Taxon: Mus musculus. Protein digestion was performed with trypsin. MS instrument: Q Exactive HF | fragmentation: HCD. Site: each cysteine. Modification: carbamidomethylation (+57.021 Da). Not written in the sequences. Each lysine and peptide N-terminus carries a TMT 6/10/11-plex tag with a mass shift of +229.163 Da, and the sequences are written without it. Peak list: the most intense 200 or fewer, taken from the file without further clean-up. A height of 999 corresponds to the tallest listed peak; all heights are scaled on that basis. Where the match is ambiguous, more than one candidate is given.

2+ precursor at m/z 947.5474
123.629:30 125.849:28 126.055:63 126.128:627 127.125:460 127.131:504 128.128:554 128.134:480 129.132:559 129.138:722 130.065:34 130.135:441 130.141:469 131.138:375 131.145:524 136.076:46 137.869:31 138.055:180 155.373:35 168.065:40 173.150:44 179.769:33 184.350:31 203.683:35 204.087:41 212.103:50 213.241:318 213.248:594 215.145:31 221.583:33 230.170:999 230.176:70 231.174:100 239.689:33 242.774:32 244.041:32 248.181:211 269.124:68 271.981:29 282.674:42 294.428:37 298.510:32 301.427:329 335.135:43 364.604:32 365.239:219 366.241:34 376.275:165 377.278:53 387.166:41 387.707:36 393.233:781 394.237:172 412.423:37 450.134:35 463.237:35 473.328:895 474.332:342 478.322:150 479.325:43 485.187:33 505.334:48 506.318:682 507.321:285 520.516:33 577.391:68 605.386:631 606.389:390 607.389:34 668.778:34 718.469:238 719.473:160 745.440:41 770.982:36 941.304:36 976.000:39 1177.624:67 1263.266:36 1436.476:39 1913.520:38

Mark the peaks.
376.275 -> y1 +K, 473.328 -> y2 +P, 745.440 -> y5 +SGQ, 393.233 -> b1 +Y, 506.318 -> b2 +I, 605.386 -> b3 +V, 718.469 -> b4 +L, 365.239 -> a1, 478.322 -> a2, 577.391 -> a3, 212.103 -> int PN, 269.124 -> int PNG, 335.135 -> int NGY, 136.076 -> Y immonium, 230.170 -> tag ion, 126.128 -> reporter, 127.125 -> reporter, 127.131 -> reporter, 128.128 -> reporter, 128.134 -> reporter, 129.132 -> reporter, 129.138 -> reporter, 130.135 -> reporter, 130.141 -> reporter, 131.138 -> reporter, 131.145 -> reporter, 231.174 -> tag ion isotope, 366.241 -> a1 isotope, 377.278 -> y1 isotope, 394.237 -> b1 isotope, 474.332 -> y2 isotope, 479.325 -> a2 isotope, 507.321 -> b2 isotope, 606.389 -> b3 isotope, 607.389 -> b3 2nd isotope, 719.473 -> b4 isotope

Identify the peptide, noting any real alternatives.
YIVLPNGYSGQPK, firm

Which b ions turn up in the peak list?
b1, b2, b3 and b4.

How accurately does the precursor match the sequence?
The error is +1.9 ppm relative to the theoretical m/z of 947.5456.

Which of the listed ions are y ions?
y1, y2 and y5.